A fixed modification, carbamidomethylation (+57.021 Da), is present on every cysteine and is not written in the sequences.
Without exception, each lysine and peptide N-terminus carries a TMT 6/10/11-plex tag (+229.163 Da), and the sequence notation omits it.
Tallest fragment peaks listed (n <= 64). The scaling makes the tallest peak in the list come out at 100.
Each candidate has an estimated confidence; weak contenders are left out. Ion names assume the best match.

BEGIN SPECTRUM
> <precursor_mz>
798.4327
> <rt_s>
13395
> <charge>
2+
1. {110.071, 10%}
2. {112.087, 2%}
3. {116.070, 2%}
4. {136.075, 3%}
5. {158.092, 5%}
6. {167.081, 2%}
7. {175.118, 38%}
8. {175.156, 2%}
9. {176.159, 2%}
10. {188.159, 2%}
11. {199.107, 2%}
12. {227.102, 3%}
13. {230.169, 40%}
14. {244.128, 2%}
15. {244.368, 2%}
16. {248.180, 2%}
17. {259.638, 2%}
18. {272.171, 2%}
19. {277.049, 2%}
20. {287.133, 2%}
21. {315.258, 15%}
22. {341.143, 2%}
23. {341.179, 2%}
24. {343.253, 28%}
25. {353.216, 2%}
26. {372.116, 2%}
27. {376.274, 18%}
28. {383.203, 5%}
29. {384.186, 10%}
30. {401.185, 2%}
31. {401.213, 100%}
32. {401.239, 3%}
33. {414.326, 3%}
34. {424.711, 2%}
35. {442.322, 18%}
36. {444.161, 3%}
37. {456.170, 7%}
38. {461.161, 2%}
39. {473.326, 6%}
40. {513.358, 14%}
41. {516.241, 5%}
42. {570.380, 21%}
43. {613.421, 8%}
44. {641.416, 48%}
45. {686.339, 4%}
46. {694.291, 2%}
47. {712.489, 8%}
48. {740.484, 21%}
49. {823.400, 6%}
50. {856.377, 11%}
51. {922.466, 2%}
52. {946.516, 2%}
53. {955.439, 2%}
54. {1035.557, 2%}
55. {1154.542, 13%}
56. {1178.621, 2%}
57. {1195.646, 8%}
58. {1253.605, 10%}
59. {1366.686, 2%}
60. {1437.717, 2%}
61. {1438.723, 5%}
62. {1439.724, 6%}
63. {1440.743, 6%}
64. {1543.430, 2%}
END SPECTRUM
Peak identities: 175.118 [y(1)]; 401.213 [y(3)]; 516.241 [y(4)]; 856.377 [y(7)]; 955.439 [y(8)]; 1154.542 [y(10)]; 1253.605 [y(11)]; 343.253 [b(1)]; 442.322 [b(2)]; 513.358 [b(3)]; 641.416 [b(4)]; 740.484 [b(5)]; 1195.646 [b(9)]; 158.092 [y(1)-NH3]; 287.133 [y(2)-NH3]; 383.203 [y(3)-H2O]; 384.186 [y(3)-NH3]; 1178.621 [b(9)-NH3]; 315.258 [a(1)]; 414.326 [a(2)]; 613.421 [a(4)]; 712.489 [a(5)]; 199.107 [internal-PE-CO]; 227.102 [internal-PE]; 341.143 [internal-PNE]; 456.170 [internal-PNED]; 112.087 [Imm-R-NH3]; 230.169 [cleaved tag]
Candidate sequences:
#1 LVAQVPNEDPER | 99%
Share of listed intensity explained: 76%; Bond coverage: 8 of 11; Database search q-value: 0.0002

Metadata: Organism of origin: Chlamydomonas reinhardtii. The study asks how the kinase CDKL5 (LF5) is activated by LF2 and how its loss changes cilia in Chlamydomonas. Purified flagella from wild type and lf5 mutant cells, along with CDKL5 mutant and rescued strains, were compared by TMT-labelled proteomics and phosphoproteomics. Each run holds a TMT mix of several strains. Experimental condition: method: TMT 6-plex, Q Exactive Plus. Proteolytic enzyme: trypsin. Ions fragmented via HCD.